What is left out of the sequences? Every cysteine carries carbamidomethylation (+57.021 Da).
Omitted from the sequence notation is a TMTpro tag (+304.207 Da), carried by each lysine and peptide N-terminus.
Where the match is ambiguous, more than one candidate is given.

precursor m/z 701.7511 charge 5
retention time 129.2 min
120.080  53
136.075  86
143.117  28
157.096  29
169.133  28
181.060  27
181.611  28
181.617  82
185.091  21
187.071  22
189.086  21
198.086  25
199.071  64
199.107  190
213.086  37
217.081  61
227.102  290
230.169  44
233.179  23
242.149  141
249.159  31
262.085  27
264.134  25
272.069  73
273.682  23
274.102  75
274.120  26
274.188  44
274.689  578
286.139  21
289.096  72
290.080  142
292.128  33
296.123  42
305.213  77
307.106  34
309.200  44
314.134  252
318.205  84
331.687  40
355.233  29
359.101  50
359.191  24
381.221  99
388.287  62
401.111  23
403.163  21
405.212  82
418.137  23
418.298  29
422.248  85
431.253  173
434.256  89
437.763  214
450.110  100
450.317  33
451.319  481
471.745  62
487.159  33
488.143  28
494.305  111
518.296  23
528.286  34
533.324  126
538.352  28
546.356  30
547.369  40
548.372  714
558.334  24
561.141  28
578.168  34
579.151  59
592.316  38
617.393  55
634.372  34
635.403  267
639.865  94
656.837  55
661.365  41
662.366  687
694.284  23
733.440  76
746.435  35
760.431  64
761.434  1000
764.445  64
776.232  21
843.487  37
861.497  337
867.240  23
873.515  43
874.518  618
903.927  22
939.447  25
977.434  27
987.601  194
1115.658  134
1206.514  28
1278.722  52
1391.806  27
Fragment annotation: {"Y immonium": 136.075, "int SP-CO": 157.096, "int SP": 185.091, "int EG": 187.071, "int SE-CO": 189.086, "int SE-H2O": 199.071, "int PE-CO": 199.107, "int SE": 217.081, "int PE": 227.102, "int LQ": 242.149, "int CE-CO": 262.085, "int QY-CO": 264.134, "int CE-H2O": 272.069, "int SEG": 274.102, "int IC": 274.120, "y2++": 274.689, "int CQ": 289.096, "int CE": 290.080, "int QY": 292.128, "int PES-H2O": 296.123, "intact tag": 305.213, "y3-H2O++": 309.200, "int PES": 314.134, "y3++": 318.205, "int ILQ": 355.233, "int ICE": 403.163, "int LQY": 405.212, "int ECQ": 418.137, "y5-H2O++": 422.248, "y5++": 431.253, "b1+": 434.256, "int CEC": 450.110, "y1+": 451.319, "int ILQY": 518.296, "b2+": 533.324, "y2+": 548.372, "int CECQ": 578.168, "int CECE": 579.151, "y3-H2O+": 617.393, "a3+": 634.372, "y3+": 635.403, "b3+": 662.366, "a4+": 733.440, "y4-H2O+": 746.435, "b4+": 761.434, "y4+": 764.445, "y5-H2O+": 843.487, "y5+": 861.497, "b5+": 874.518, "b6+": 987.601, "b7+": 1115.658, "b8+": 1278.722, "b9+": 1391.806}
Proposed peptide: EVEVILQYICECECQSEGIPESPK, 0.99
Mods: only the fixed ones
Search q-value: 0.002
Protein: Integrin beta-1 (ITGB1, P05556)
Location: 453-476
Taxon: Homo sapiens
Neutral mass: 3503.719 Da
Order taken from the database: C10-I19

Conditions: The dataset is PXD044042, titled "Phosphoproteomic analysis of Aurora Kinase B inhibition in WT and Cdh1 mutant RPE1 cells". The biological material was derived from Homo sapiens. Digest: trypsin. Instrument and fragmentation method: Orbitrap Eclipse, HCD.